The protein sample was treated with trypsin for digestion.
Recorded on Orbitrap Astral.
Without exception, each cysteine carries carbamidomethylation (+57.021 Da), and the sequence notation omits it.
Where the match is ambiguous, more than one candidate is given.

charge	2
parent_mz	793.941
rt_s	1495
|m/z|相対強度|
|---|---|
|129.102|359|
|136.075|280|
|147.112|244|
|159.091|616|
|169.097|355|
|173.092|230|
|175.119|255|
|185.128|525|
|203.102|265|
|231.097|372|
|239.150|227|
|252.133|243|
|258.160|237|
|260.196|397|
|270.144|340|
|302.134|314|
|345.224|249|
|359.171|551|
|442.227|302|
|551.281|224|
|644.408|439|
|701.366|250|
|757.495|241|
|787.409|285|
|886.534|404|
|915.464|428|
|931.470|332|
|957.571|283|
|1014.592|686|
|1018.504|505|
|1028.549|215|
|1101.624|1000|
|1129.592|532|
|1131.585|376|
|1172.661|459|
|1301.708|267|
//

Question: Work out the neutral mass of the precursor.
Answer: From (m/z − 1.00728) × 2 we get 1585.867 Da.

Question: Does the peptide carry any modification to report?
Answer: No modification to report.

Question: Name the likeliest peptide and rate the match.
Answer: {"LATEASGAEIVTVAVR": "99%"}

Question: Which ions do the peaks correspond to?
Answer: 175.119: y1, 185.128: b2, 302.134: int(ATE), 345.224: y3, 644.408: y6, 757.495: y7, 886.534: y8, 957.571: y9, 1014.592: y10, 1101.624: y11, 1172.661: y12, 1301.708: y13

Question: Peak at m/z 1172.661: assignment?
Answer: m/z: 1172.661 | Ion: y12 | Description: the last 12 residues (ASGAEIVTVAVR), charge 1+

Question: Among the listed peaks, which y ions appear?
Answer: y1, y3, y6, y7, y8, y9, y10, y11, y12 and y13.